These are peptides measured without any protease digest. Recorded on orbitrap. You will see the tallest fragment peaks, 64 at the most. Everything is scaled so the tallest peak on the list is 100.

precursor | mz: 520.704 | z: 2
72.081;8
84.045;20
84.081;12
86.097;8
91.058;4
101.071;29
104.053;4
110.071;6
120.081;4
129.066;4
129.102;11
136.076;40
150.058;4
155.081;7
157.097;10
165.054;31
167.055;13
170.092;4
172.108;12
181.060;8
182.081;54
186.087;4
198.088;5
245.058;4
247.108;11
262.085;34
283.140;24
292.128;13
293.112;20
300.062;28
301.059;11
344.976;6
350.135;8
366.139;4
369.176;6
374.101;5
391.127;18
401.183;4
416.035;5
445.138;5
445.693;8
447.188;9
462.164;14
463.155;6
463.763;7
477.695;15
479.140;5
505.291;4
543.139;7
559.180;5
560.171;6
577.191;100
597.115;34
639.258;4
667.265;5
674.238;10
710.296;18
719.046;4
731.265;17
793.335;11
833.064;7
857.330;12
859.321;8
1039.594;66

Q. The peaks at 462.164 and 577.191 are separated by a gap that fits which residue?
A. With a residue mass of 115.027, aspartate (D) matches the gap of 115.027.

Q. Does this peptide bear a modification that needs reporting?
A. Yes, it has oxidation on M2.

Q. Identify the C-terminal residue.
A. It is tyrosine (Y).

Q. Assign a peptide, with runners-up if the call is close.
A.
  NM[Oxidation]EADPGQY - 99%

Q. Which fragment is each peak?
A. {"y1": 182.081, "b2": 262.085, "b3": 391.127, "b4": 462.164, "b5": 577.191, "b6": 674.238, "b7": 731.265, "b8": 859.321, "y2-H2O": 292.128, "y2-NH3": 293.112, "y3-NH3": 350.135, "y4-NH3": 447.188, "b2-CH4SO": 198.088, "b2-NH3": 245.058, "b3-NH3": 374.101, "b4-NH3": 445.138, "b5-H2O": 559.180, "b7-CH4SO": 667.265, "internal PG": 155.081, "internal GQ": 186.087, "internal PGQ": 283.140, "immonium E-H2O": 84.045, "immonium Q": 101.071, "immonium M": 104.053, "immonium Y": 136.076}

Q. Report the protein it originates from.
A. Basigin (BSG, P35613), residues 291 to 299.

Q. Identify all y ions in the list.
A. y1.

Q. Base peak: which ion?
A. m/z 577.191 corresponds to b5, i.e. the first 5 residues (NMEAD), charge 1+.